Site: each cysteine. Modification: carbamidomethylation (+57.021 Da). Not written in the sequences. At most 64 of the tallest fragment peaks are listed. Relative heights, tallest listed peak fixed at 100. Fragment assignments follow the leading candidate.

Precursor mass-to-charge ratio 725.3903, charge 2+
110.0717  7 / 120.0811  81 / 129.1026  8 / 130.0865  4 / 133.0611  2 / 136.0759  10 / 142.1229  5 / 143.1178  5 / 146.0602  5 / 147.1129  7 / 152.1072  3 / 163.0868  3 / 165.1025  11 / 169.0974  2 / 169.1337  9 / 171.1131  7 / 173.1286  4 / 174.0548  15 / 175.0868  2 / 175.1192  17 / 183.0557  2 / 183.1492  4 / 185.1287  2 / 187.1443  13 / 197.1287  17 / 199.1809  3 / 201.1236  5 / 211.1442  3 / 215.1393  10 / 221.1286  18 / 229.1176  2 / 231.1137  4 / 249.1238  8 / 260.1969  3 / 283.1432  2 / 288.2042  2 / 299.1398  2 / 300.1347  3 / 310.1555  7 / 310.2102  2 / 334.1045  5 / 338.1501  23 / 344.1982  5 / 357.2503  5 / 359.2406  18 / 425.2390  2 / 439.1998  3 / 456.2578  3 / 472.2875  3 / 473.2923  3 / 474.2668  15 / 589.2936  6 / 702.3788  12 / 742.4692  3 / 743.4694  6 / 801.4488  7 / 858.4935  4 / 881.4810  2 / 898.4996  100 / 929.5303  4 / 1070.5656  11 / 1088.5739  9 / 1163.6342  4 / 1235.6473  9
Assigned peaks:
ion	m/z
y8	898.4996
F immonium	120.0811
int(FW(kyn))	338.1501
int(TF-CO)	221.1286
y3	359.2406
y1	175.1192
b2-H2O	197.1287
y4	474.2668
a2	187.1443
y6	702.3788
y9-H2O	1070.5656
b2	215.1393
y10	1235.6473
y9	1088.5739
int(TF)	249.1238
y7	801.4488
int(FW(kyn)-CO)	310.1555
y5	589.2936
int(ID-CO)	201.1236
b3-H2O	344.1982
int(TF-H2O)	231.1137
int(TFW(kyn))	439.1998
y4-H2O	456.2578
int(ID)	229.1176
y2	288.2042
int(PVI)	310.2102
y8-NH3	881.4810
int(PVID)	425.2390
int(AI)	185.1287
Match: LTFW(kyn)PVIDDAIR
Chance of being right: 0.90
Modified residues: oxidation to kynurenine on W4
Formula: C68H104N16O19
Theoretical neutral mass: 1448.7664 Da
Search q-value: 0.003

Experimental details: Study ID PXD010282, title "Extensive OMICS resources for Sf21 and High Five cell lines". Organisms in this study: Spodoptera frugiperda and Trichoplusia ni. Experimental condition: strain: Sf21; material: cells; extract: tryptic peptides, high pH reversed-phase prefractionated; method: MaxQuant Andromeda peak list, HCD FTMS. The digest was prepared with trypsin. Fragment m/z values are singly charged equivalents where a charge could be assigned, and as recorded otherwise.